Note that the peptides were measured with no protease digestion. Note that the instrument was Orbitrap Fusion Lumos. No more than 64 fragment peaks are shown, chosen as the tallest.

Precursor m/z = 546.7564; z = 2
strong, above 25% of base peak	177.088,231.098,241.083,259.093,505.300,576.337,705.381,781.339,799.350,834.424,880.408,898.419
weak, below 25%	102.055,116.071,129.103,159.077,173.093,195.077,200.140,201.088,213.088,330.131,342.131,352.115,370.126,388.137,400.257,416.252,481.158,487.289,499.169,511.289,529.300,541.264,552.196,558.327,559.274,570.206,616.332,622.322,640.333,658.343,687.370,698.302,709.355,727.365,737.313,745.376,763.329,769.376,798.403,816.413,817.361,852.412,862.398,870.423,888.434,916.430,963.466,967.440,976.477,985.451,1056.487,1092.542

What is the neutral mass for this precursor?
The calculation (m/z − 1.00728) × 2 returns 1091.498 Da.

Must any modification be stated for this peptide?
No, there is none to report.

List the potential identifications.
EEEEAKTVSA (prob. 99%)

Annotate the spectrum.
102.055 a1, 159.077 y2-H2O, 173.093 internal EA-CO, 177.088 y2, 200.140 internal AK, 201.088 internal EA, 231.098 a2, 241.083 b2-H2O, 259.093 b2, 330.131 internal EEA, 370.126 b3-H2O, 388.137 b3, 400.257 internal AKTV, 416.252 internal KTVS, 487.289 y5-H2O, 499.169 b4-H2O, 505.300 y5, 558.327 y6-H2O, 570.206 b5-H2O, 576.337 y6, 687.370 y7-H2O, 698.302 b6-H2O, 705.381 y7, 799.350 b7-H2O, 816.413 y8-H2O, 817.361 b7, 834.424 y8, 888.434 a8, 898.419 b8-H2O, 916.430 b8, 963.466 y9, 985.451 b9-H2O

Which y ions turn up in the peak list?
y2, y5, y6, y7, y8 and y9.

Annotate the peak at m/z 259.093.
m/z 259.093 corresponds to b2, i.e. the first 2 residues (EE), charge 1+.

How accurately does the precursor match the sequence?
Referenced to the computed m/z of 546.7564, the error is 0.0 ppm.

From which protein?
NudC domain-containing protein 3 (NUDCD3, Q8IVD9), residues 92 to 101.